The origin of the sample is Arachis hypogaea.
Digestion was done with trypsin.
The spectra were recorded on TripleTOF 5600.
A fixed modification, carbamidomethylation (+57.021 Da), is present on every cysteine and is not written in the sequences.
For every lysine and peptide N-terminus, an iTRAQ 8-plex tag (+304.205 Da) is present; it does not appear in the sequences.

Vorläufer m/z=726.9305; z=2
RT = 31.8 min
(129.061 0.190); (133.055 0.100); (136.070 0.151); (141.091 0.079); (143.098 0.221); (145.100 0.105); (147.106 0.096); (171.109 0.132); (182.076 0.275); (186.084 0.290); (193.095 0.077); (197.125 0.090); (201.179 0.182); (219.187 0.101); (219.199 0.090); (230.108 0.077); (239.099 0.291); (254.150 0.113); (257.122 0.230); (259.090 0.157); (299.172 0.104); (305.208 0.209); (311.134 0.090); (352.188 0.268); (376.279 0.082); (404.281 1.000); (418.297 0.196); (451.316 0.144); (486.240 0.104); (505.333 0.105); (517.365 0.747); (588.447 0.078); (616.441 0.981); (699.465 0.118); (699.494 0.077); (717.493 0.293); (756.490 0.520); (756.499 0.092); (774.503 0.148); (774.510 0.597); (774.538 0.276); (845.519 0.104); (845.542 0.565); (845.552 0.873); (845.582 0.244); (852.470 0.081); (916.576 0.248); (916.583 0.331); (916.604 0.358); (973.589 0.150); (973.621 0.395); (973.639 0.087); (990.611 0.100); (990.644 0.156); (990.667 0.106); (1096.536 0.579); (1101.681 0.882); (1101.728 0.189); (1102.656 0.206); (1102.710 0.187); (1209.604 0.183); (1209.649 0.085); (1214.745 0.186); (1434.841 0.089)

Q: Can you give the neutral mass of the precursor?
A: Applying (m/z − 1.00728) × 2 yields 1451.846 Da.

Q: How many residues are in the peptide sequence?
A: It has 12 residues.

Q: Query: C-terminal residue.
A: Tyrosine, Y.

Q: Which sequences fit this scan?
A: VLVTGAAGQIGY 99%

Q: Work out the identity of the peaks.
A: 239.099 = y2; 299.172 = GQI internal; 352.188 = y3; 376.279 = a1; 404.281 = b1; 517.365 = b2; 588.447 = a3; 616.441 = b3; 699.465 = b4-H2O; 717.493 = b4; 756.490 = b5-H2O; 774.503 = b5; 845.542 = b6; 916.576 = b7; 973.589 = b8; 1214.745 = b10

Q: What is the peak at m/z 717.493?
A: m/z 717.493, ion b4, the first 4 residues (VLVT), charge 1+.